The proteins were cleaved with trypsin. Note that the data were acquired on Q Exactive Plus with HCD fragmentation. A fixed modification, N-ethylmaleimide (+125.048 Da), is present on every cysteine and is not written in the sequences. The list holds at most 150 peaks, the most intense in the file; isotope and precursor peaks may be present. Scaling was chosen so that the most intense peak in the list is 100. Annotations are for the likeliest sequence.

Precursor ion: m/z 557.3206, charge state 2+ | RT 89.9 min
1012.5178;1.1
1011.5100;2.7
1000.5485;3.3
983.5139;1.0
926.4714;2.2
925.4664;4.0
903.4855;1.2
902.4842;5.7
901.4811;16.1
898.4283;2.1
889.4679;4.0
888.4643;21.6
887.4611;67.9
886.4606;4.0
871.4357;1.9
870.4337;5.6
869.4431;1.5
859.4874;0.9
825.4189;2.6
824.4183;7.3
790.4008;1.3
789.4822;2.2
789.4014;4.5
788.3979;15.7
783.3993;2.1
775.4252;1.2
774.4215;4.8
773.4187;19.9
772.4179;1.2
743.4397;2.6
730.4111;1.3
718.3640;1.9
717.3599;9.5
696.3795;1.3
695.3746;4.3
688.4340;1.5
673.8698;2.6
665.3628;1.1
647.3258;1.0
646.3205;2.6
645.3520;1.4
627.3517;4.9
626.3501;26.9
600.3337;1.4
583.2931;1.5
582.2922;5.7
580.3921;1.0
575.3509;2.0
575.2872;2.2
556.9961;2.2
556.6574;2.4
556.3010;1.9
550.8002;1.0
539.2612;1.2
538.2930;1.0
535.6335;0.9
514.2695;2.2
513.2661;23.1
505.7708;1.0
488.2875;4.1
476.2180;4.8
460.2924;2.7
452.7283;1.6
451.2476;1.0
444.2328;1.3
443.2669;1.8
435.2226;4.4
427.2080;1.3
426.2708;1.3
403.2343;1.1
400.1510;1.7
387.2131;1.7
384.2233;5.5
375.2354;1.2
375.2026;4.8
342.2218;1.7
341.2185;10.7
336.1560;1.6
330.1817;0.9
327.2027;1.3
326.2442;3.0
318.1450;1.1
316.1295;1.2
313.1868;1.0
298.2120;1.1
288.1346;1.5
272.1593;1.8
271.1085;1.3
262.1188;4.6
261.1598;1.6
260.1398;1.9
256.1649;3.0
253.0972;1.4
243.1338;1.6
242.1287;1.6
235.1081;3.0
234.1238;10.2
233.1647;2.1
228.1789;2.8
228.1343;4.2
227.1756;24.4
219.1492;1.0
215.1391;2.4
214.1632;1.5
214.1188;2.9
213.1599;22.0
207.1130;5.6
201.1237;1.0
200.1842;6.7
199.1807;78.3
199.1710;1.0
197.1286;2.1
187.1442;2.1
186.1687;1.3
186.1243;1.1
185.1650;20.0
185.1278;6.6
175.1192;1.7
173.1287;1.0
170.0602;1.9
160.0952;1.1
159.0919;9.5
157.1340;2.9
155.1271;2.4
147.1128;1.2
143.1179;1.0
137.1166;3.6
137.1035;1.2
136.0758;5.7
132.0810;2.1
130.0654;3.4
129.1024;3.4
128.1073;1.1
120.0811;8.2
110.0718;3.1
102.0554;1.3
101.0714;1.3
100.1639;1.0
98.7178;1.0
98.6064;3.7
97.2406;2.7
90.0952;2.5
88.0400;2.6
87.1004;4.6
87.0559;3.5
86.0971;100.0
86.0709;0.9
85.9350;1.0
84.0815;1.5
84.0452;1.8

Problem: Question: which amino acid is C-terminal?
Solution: K, that is, lysine.

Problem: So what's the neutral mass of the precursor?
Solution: In daltons, 1112.627, from (m/z − 1.00728) × 2.

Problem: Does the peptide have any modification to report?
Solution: No modification to report.

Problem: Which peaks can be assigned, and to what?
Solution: 84.0815 (imm(K-NH3)), 86.0971 (imm(L/I)), 87.1004 (imm(L/I) isotope), 129.1024 (y1-H2O), 147.1128 (y1), 185.1650 (a2), 186.1687 (a2 isotope), 213.1599 (b2), 214.1188 (int. AAA), 214.1632 (b2 isotope), 256.1649 (int. IAA), 298.2120 (int. LIA), 313.1868 (int. AAAV), 326.2442 (b3), 327.2027 (int. IAAA), 451.2476 (y8++), 476.2180 (y3), 575.2872 (y4), 646.3205 (y5), 647.3258 (y5 isotope), 717.3599 (y6), 718.3640 (y6 isotope), 788.3979 (y7), 789.4014 (y7 isotope), 790.4008 (y7 2nd isotope), 901.4811 (y8), 902.4842 (y8 isotope), 903.4855 (y8 2nd isotope)

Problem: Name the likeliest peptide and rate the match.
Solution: VLIAAAVCTK [99%]

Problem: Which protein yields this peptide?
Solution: Coatomer subunit delta (deltaCOP, Q9W555), residues 2 to 11.

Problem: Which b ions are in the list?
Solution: b2 and b3.